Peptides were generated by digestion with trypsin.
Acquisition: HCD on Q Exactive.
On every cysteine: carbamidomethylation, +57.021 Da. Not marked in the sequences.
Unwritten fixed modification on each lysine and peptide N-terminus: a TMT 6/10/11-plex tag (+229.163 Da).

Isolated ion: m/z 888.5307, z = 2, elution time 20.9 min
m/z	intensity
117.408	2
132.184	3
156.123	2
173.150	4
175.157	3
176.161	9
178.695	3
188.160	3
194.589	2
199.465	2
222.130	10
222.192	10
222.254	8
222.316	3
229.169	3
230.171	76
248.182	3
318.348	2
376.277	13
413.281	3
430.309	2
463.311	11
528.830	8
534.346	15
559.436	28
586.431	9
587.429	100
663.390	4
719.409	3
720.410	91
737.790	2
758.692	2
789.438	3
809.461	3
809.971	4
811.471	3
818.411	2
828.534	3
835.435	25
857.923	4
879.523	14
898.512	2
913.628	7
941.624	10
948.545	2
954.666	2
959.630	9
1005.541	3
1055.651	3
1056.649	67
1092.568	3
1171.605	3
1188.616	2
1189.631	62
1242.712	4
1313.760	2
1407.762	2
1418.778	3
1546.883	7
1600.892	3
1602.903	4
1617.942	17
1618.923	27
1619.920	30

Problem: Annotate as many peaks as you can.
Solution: 376.277 -> y_1 +K | 463.311 -> y_2 +S | 534.346 -> y_3 +A | 663.390 -> y_4 +E | 720.410 -> y_5 +G | 835.435 -> y_6 +N[+0.9840] | 1005.541 -> y_8 +GL | 1092.568 -> y_9 +S | 1189.631 -> y_10 +P | 587.429 -> b_1 +K | 828.534 -> b_4 +PSG | 941.624 -> b_5 +L | 1056.649 -> b_6 +N[+0.9840] | 528.830 -> b_6++ | 1242.712 -> b_8 +GE | 1313.760 -> b_9 +A | 818.411 -> y_6-NH3 | 1171.605 -> y_10-H2O | 559.436 -> a_1 | 913.628 -> a_5 | 879.523 -> precursor-H2O++ | 230.171 -> cleaved tag

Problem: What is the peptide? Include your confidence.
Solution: KPSGLN[+0.9840]GEASK 0.99

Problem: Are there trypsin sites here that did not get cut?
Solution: None were missed.

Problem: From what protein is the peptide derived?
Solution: CD44 antigen (CD44, P16070), residues 695 to 705.